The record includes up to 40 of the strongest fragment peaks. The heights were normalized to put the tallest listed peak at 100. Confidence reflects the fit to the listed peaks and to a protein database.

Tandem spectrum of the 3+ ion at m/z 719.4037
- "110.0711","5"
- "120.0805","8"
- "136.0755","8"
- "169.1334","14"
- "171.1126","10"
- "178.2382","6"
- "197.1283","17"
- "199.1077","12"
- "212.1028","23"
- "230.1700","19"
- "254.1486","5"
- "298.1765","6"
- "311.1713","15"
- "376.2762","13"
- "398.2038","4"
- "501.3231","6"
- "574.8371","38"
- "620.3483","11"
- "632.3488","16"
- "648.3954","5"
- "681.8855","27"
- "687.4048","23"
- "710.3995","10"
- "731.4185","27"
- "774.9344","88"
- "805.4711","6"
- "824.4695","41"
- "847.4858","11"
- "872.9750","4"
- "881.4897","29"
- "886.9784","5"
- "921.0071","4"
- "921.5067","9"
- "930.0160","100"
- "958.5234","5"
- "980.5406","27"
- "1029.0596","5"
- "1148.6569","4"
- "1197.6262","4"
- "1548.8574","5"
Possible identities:
1. VPTPNVSVVDLTC(cam)RLEK(tmt) | 0.99
Modified residues: carbamidomethylation on C13 and a TMT 6/10/11-plex tag on K17 | Elemental formula: C91[13C]4H163N24[15N]O29S | Calculated mass: 2155.1874 Da | Error: +0.9 ppm | Matched intensity: 84% | Cleavages seen: 11 of 16 | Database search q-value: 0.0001 | From protein: Glyceraldehyde-3-phosphate dehydrogenase (GAPDH, Q9N2D5) | Location: 233-249 | Measured neutral mass: 2155.189 Da | Stretches of unproven order: L11-E16
Interpreted peaks: a2 169.1334; internal PT-CO 171.1126; b2 197.1283; internal PT 199.1077; internal PN 212.1028; cleaved tag 230.1700; b3 298.1765; internal PNV 311.1713; y1 376.2762; internal PNVS 398.2038; y7++ 574.8371; y14+++ 620.3483; y8++ 632.3488; y9++ 681.8855; y10++ 731.4185; y11++ 774.9344; y12++ 824.4695; y13-NH3++ 872.9750; y13++ 881.4897; y14-H2O++ 921.0071; y14-NH3++ 921.5067; y14++ 930.0160; y15++ 980.5406; y16++ 1029.0596; y7 1148.6569; y11 1548.8574

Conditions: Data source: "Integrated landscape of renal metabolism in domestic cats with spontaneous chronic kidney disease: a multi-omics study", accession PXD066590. The analysed material came from Felis catus. Peptides were produced with trypsin as the protease. The instrument in this experiment was Orbitrap Fusion Lumos.